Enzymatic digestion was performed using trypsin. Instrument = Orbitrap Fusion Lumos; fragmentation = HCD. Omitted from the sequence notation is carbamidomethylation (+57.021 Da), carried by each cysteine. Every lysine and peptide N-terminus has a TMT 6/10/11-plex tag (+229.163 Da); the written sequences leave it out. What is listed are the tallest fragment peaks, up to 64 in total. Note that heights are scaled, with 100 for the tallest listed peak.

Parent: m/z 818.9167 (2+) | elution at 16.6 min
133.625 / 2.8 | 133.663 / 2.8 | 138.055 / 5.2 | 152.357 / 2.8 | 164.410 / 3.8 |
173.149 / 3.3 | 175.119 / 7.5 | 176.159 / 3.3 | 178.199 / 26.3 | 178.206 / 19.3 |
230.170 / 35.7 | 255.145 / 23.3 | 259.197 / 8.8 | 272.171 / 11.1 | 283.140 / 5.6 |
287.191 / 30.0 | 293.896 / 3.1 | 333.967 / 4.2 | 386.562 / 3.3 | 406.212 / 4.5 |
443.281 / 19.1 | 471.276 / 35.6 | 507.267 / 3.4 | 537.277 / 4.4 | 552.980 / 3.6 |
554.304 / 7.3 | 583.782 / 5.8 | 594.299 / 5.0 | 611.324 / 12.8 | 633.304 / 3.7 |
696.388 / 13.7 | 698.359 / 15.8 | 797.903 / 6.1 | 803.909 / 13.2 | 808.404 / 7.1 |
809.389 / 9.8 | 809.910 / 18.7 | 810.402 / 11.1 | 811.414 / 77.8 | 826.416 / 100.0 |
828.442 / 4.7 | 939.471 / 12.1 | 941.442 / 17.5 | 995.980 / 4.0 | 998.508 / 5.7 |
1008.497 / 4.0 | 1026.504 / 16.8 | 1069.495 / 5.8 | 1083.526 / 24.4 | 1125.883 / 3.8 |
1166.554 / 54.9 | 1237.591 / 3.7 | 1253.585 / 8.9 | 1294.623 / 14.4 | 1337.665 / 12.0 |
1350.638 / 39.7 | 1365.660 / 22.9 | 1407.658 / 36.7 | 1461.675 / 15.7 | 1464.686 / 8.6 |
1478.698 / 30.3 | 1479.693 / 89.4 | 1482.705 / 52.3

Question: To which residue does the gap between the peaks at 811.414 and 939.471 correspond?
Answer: Gap of 128.057 observed, consistent with residue mass 128.059 for glutamine (Q).

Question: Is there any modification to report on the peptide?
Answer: No modifications to list.

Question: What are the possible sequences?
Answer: GPSPQDQSGPGGAPR, 99%

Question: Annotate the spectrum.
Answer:
| m/z | ion |
|---|---|
| 175.12 | y1 |
| 230.17 | intact tag |
| 255.15 | y2-NH3 |
| 259.20 | a1 |
| 272.17 | y2 |
| 283.14 | int. PGGA |
| 287.19 | b1 |
| 443.28 | a3 |
| 471.28 | b3 |
| 537.28 | y6-NH3 |
| 554.30 | y6 |
| 583.78 | y12²⁺ |
| 594.30 | y7-NH3 |
| 611.32 | y7 |
| 696.39 | b5 |
| 698.36 | y8 |
| 808.40 | y9-H2O |
| 809.39 | y9-NH3 |
| 809.91 | precursor-H2O²⁺ |
| 810.40 | precursor-NH3²⁺ |
| 811.41 | b6 |
| 826.42 | y9 |
| 939.47 | b7 |
| 941.44 | y10 |
| 998.51 | a8 |
| 1008.50 | b8-H2O |
| 1026.50 | b8 |
| 1069.50 | y11 |
| 1083.53 | b9 |
| 1166.55 | y12 |
| 1237.59 | b11 |
| 1253.59 | y13 |
| 1294.62 | b12 |
| 1337.67 | a13 |
| 1350.64 | y14 |
| 1365.66 | b13 |

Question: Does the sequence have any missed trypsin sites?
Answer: Count: 0.